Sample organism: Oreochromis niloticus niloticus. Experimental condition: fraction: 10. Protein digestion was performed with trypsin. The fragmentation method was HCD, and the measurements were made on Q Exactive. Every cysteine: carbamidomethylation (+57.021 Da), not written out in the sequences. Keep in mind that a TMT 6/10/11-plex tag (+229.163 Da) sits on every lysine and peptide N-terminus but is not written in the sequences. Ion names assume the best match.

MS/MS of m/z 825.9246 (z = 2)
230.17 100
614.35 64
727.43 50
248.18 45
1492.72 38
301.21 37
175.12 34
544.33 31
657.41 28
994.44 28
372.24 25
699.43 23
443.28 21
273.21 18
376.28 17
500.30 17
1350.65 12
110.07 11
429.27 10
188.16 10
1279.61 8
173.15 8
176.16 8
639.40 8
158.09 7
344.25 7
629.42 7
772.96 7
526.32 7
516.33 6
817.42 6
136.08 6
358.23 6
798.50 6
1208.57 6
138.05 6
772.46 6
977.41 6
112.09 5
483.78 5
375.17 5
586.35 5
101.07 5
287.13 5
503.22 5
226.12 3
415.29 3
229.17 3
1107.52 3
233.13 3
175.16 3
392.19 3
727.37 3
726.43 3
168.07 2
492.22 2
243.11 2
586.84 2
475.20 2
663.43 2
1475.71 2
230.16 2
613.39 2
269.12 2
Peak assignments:
ion	m/z
y1 +R	175.12
y4 +GME	492.22
y8	994.44
y9 +L	1107.52
y10 +T	1208.57
y11 +A	1279.61
y12 +A	1350.65
b1 +A	301.21
b2 +A	372.24
b3 +A	443.28
b4 +T	544.33
b5 +L	657.41
y1-NH3	158.09
y2-NH3	287.13
y4-NH3	475.20
y8-NH3	977.41
b4-H2O	526.32
b5-H2O	639.40
a1	273.21
a2	344.25
a3	415.29
a4	516.33
a5	629.42
p-NH3++	817.42
int PYN	375.17
int PYNQ	503.22
immonium Q	101.07
immonium R-NH3	112.09
immonium Y	136.08
intact tag	230.17
Potential peptides:
- AAATLPYNQGMER (firm)
Calculated mass: 1649.8398 Da
Intensity explained: 54%
Backbone bonds with an ion: 7 of 12
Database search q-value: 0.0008
Neutral mass: 1649.835 Da
Order taken from the database: P6-Q9, G10-E12